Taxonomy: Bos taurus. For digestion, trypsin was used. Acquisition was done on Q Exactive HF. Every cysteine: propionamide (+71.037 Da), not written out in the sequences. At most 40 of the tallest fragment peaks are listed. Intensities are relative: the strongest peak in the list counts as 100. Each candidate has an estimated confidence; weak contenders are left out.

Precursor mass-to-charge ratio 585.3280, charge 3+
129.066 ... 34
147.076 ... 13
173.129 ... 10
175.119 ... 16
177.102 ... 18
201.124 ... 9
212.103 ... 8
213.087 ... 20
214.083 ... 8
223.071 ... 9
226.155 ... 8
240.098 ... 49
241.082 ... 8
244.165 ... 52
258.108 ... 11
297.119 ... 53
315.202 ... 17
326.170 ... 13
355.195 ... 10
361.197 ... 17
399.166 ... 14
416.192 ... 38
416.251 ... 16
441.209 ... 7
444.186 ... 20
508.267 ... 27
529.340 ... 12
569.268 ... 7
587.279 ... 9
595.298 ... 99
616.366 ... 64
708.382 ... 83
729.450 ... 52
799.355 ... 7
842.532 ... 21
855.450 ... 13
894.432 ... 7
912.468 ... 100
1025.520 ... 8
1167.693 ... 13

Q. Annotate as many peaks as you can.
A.
b3-H2O: 214.08
y2-H2O: 226.16
y2: 244.17
y3: 315.20
int. PDL: 326.17
y4: 416.25
b6-H2O: 441.21
y5: 529.34
b7-H2O: 569.27
b7: 587.28
y6: 616.37
y7: 729.45
b9: 799.36
y8: 842.53
b10-H2O: 894.43
b11: 1025.52
y11: 1167.69

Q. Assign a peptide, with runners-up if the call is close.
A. GSSGGIQPDLLISLTAPK
P(correct): 0.99
Close rivals: none in contention
Probably mixed in: EQGFLSFWR (2+), giving y1 175.12, b2 258.11, y2 361.20, y3 508.27, y4 595.30, y5 708.38, y6 855.45, y7 912.47